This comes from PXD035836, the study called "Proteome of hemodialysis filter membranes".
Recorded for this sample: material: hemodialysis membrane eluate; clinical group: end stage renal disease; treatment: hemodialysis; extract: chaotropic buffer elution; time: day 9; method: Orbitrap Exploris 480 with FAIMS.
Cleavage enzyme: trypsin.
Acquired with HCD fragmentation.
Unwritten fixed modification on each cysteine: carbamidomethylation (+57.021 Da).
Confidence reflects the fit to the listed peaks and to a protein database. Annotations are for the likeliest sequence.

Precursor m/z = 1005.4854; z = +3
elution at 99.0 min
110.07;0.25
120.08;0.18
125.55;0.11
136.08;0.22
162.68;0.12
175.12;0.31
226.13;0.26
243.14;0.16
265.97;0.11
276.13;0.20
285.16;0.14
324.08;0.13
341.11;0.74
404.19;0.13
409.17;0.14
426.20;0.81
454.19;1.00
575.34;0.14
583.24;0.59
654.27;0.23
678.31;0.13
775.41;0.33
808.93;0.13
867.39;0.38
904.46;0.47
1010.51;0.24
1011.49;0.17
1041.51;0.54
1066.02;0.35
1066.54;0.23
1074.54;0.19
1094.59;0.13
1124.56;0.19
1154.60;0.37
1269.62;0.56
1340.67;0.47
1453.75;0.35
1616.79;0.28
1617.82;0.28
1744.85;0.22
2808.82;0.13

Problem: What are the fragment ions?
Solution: y1 (175.12) | y4 (575.34) | y6 (775.41) | y7 (904.46) | y8 (1041.51) | y9 (1154.60) | y10 (1269.62) | y11 (1340.67) | y12 (1453.75) | y13 (1616.79) | y14 (1744.85) | y16^2 (1010.51) | y17^2 (1074.54) | b3 (341.11) | b4 (454.19) | b5 (583.24) | b6 (654.27) | b8 (867.39) | y17-NH3^2 (1066.02) | b3-NH3 (324.08) | a4 (426.20) | internal-LE (243.14) | internal-QF (276.13) | internal-ANV (285.16) | internal-QFQ (404.19) | immonium H (110.07) | immonium F (120.08) | immonium Y (136.08)

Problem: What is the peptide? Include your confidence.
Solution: (pyro)-QNDLEANVQFQQYLADLHEAETWIR (high, 99%)

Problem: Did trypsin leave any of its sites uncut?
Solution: No missed cleavages.

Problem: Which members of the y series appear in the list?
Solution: y1, y4, y6, y7, y8, y9, y10, y11, y12, y13, y14, y16 and y17.

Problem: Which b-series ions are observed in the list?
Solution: b3, b4, b5, b6 and b8.